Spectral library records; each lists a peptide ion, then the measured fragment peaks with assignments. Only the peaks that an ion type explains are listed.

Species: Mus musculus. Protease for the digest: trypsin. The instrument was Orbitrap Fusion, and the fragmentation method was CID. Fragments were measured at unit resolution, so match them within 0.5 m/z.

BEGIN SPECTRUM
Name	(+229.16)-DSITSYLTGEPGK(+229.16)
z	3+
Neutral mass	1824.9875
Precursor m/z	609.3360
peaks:
(1296.8,15)[b10] (1110.8,6)[b8] (1009.7,18)[b7] (896.5,10)[b6] (817.5,3)[y6]
(716.4,10)[y5] (659.5,7)[y4] (648.9,31)[b10++] (646.5,4)[b4] (639.9,7)[b10-H2O++]
(584.5,2)[b9++] (575.3,15)[b9-H2O++] (555.8,21)[b8++] (531.5,4)[y3 isotope] (530.4,100)[y3]
(505.5,5)[b7++] (433.4,9)[y2] (376.3,7)[y1] (317.4,6)[a1] (265.7,16)[y3++]
END SPECTRUM
Match probability: 0.99

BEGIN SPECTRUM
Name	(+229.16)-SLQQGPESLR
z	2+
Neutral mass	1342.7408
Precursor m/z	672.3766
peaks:
(1169.7,12)[b9] (1056.7,13)[b8] (1027.6,23)[y9] (969.5,30)[b7] (941.6,11)[a7]
(914.6,20)[y8] (743.5,30)[b5] (687.4,9)[b4 isotope] (686.6,39)[b4] (663.6,100)[p-H2O++]
(658.5,96)[y6] (640.6,19)[y6-H2O] (601.5,10)[y5] (558.4,35)[b3] (430.3,24)[b2]
(375.3,41)[y3] (317.3,23)[b1]
END SPECTRUM
Match probability: 0.99